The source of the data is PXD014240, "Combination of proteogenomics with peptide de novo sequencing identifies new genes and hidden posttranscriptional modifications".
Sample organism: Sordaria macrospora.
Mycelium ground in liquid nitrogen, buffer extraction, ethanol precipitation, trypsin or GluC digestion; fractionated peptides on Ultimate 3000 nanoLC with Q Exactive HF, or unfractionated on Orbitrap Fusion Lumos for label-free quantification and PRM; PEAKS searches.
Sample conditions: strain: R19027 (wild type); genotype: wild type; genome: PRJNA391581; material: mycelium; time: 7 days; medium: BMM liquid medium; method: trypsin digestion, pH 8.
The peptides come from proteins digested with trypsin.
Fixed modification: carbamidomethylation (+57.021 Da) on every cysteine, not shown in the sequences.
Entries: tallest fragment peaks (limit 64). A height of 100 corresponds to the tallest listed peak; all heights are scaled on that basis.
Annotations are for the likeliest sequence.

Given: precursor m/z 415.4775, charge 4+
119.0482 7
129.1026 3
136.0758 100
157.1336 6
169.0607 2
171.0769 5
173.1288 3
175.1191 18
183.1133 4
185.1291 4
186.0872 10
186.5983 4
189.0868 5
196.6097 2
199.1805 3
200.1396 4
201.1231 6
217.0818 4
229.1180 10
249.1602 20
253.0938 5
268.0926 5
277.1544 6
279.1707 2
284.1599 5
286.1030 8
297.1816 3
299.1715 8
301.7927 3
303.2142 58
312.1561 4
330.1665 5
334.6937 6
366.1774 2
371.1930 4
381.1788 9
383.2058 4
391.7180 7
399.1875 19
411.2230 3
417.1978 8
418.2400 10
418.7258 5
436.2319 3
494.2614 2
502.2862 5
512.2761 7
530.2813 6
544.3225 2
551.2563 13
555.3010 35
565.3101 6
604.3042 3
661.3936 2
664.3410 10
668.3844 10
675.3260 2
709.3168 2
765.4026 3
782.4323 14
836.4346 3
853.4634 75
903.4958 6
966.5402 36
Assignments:
- 136.0758: immonium Y
- 157.1336: int IA-CO
- 171.0769: int TS-H2O
- 175.1191: y1
- 185.1291: int IA
- 186.0872: int AN
- 189.0868: int TS
- 201.1231: a2
- 217.0818: int DT
- 229.1180: b2
- 249.1602: int LY-CO
- 253.0938: int HD
- 277.1544: int LY
- 299.1715: int IAN
- 303.2142: y2
- 312.1561: b3-H2O
- 330.1665: b3
- 334.6937: y5²⁺
- 366.1774: int LHD
- 383.2058: y6-NH3²⁺
- 391.7180: y6²⁺
- 399.1875: b4-H2O
- 411.2230: parent-NH3⁴⁺
- 417.1978: b4
- 418.2400: y3
- 418.7258: y7-NH3²⁺
- 436.2319: int ANLH
- 502.2862: a5
- 512.2761: b5-H2O
- 530.2813: b5
- 555.3010: y4
- 565.3101: y9²⁺
- 668.3844: y5
- 765.4026: y6-NH3
- 782.4323: y6
- 836.4346: y7-NH3
- 853.4634: y7
- 966.5402: y8
Peptide call: LDTSLYIANLHDKR
Assignment confidence: 99%
Modified residues: none
Formula: C73H119N21O23
Error: +1.3 ppm
Bonds covered: 12 of 13
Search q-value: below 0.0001
From protein: Uncharacterized protein (SMACR_08670, A0A8S8ZL08)
Location: 518-531
Protein's organism: Sordaria macrospora
Precursor neutral mass: 1657.881 Da